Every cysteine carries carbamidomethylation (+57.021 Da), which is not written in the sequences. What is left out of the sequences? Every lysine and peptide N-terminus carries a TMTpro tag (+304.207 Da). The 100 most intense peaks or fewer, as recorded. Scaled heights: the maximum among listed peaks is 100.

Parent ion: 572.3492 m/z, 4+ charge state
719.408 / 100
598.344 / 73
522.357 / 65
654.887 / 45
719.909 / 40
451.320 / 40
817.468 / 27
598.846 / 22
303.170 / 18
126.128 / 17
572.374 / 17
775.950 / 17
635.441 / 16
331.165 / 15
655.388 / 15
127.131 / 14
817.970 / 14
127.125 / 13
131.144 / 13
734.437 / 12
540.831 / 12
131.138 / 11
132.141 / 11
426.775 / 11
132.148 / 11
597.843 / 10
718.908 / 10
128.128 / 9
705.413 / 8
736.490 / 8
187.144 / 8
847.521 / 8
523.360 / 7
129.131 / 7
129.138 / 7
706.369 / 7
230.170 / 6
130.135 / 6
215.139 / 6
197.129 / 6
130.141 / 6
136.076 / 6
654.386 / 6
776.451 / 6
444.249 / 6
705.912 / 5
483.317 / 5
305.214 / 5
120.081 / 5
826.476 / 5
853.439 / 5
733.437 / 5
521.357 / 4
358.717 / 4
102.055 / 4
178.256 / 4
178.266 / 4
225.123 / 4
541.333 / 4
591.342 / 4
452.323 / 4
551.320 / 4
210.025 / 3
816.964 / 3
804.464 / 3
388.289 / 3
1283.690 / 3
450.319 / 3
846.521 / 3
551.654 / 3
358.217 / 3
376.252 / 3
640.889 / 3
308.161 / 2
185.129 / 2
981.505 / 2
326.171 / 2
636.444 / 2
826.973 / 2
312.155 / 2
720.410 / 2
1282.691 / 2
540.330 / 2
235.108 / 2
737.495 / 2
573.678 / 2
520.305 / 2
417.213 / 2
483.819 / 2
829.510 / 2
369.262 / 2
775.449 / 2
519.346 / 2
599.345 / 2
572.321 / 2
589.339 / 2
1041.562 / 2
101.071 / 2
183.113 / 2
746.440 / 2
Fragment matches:
* 451.320 = y1 +K
* 522.357 = y2 +A
* 635.441 = y3 +L
* 736.490 = y4 +T
* 369.262 = b1 2+ +K
* 426.775 = b2 2+ +D
* 483.317 = b3 2+ +I
* 540.831 = b4 2+ +D
* 598.344 = b5 2+ +D
* 654.887 = b6 2+ +L
* 719.408 = b7 2+ +E
* 775.950 = b8 2+ +L
* 826.476 = b9 2+ +T
* 589.339 = b5-H2O 2+
* 817.468 = b9-H2O 2+
* 185.129 = internal LA
* 187.144 = internal LT-CO
* 197.129 = internal LT-H2O
* 215.139 = internal LT
* 102.055 = imm E
* 305.214 = cleaved tag
* 126.128 = tag reporter
* 127.125 = tag reporter
* 127.131 = tag reporter
* 128.128 = tag reporter
* 129.131 = tag reporter
* 129.138 = tag reporter
* 130.135 = tag reporter
* 130.141 = tag reporter
* 131.138 = tag reporter
* 131.144 = tag reporter
* 132.141 = tag reporter
* 132.148 = tag reporter
* 452.323 = y1 iso1
* 483.819 = b3 2+ iso1
* 523.360 = y2 iso1
* 541.333 = b4 2+ iso1
* 598.846 = b5 2+ iso1
* 599.345 = b5 2+ iso2
* 636.444 = y3 iso1
* 655.388 = b6 2+ iso1
* 719.909 = b7 2+ iso1
* 720.410 = b7 2+ iso2
* 737.495 = y4 iso1
* 776.451 = b8 2+ iso1
* 817.970 = b9-H2O 2+ iso1
* 826.973 = b9 2+ iso1
Best candidate: KDIDDLELTLAK, 0.99
Mods: only the fixed ones
Chemical formula: C84[13C]21H179N17[15N]6O31
Theoretical neutral mass: 2285.3664 Da
Bonds covered: 11 of 11
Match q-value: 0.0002

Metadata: Source species: Mus musculus. Sample details: material: heart. Digest: trypsin. Peptides were fragmented with HCD and the spectra were recorded on Orbitrap Fusion Lumos.